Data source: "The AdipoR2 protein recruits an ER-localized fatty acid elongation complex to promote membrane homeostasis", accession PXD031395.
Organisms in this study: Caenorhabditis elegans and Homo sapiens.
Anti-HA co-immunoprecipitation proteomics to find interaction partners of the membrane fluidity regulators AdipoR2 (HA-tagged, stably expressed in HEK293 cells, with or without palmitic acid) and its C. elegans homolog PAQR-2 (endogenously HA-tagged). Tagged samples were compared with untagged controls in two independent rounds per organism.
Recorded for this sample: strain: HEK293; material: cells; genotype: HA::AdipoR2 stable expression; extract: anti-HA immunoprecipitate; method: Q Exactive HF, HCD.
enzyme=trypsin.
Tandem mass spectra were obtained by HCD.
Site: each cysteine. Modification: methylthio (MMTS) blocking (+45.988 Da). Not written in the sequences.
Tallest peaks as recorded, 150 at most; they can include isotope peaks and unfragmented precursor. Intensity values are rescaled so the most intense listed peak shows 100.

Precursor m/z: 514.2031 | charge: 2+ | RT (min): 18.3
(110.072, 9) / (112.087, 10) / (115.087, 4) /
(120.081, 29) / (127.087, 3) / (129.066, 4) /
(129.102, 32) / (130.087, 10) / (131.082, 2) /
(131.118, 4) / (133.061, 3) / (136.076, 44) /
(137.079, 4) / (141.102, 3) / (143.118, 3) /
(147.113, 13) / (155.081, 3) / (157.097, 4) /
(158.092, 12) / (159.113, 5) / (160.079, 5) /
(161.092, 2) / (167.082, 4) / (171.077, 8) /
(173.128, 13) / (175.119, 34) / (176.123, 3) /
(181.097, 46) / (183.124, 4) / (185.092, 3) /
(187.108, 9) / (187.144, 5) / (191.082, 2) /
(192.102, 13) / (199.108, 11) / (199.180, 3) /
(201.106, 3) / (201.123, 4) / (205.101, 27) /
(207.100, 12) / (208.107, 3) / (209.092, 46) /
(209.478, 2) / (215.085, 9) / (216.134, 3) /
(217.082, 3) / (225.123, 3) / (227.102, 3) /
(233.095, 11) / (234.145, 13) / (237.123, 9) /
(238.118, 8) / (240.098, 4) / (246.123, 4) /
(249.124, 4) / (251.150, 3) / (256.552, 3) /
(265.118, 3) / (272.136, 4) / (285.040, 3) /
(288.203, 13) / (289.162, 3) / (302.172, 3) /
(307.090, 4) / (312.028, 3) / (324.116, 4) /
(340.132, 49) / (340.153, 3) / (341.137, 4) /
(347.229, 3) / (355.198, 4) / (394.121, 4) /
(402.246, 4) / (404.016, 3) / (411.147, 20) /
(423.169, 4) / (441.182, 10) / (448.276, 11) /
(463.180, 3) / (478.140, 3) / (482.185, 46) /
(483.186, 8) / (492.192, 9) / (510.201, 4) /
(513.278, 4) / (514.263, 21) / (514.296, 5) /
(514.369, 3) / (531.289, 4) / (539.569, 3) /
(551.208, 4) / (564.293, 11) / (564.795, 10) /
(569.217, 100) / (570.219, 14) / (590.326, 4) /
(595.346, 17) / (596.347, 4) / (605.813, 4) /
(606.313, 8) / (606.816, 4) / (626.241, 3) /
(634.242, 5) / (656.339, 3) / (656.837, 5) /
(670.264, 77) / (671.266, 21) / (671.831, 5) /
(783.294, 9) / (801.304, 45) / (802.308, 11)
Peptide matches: {"EPMTSASCR": 0.99}
PTMs: only the fixed ones
Formula: C38H66N12O15S3
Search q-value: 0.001
Source protein: Secreted Ly-6/uPAR-related protein 1 (SLURP1, P55000)
Residues: 30-38
Protein's organism: Homo sapiens
Identified fragments:
ion	m/z
imm(R-NH3)	112.087
y1-NH3	158.092
y1	175.119
y1 13C	176.123
a2	199.108
internal-MT-CO	205.101
b2-H2O	209.092
internal-MT-H2O	215.085
b2	227.102
internal-MT	233.095
y2-NH3	307.090
y2	324.116
b3-H2O	340.132
b3-H2O 13C	341.137
y3-NH3	394.121
y3	411.147
b4-H2O	441.182
y4	482.185
y4 13C	483.186
y5-H2O	551.208
y5	569.217
y5 13C	570.219
y6	670.264
y6 13C	671.266
y7-H2O	783.294
y7	801.304
y7 13C	802.308